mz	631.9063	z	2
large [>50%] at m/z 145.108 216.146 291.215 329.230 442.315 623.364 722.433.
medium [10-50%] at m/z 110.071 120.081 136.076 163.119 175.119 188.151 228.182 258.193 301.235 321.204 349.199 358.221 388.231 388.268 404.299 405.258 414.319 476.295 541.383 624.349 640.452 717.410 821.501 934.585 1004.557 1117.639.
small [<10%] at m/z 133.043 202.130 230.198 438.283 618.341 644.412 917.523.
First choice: (itraq4)-AILVVFANK(itraq4) (confidence 0.99)
Formula: C55[13C]6H103N13[15N]2O13
Mass error: -1.7 ppm
Intensity explained: 69%
Cleavages seen: 8 of 8
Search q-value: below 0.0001
Source protein: ADP-ribosylation factor-like protein 1 (Arl1, P61211)
Residues: 119-127
Species: Mus musculus
Observed mass: 1261.798 Da
Order not fixed by the main ion series: none
Marked peaks:
immonium F: 120.08
intact tag: 145.11
a1: 188.15
b1: 216.15
y1: 291.22
a2: 301.24
b2: 329.23
y2-NH3: 388.23
y2: 405.26
a3: 414.32
b3: 442.32
y3: 476.30
b4: 541.38
y4: 623.36
b5: 640.45
y5: 722.43
y6: 821.50
y7: 934.59

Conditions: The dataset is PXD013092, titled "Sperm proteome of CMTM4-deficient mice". Species: Mus musculus. Recorded for this sample: material: sperm; itraq mix: Cmtm4 knockout and wild type. Cleaved with trypsin. Which instrument? Q Exactive.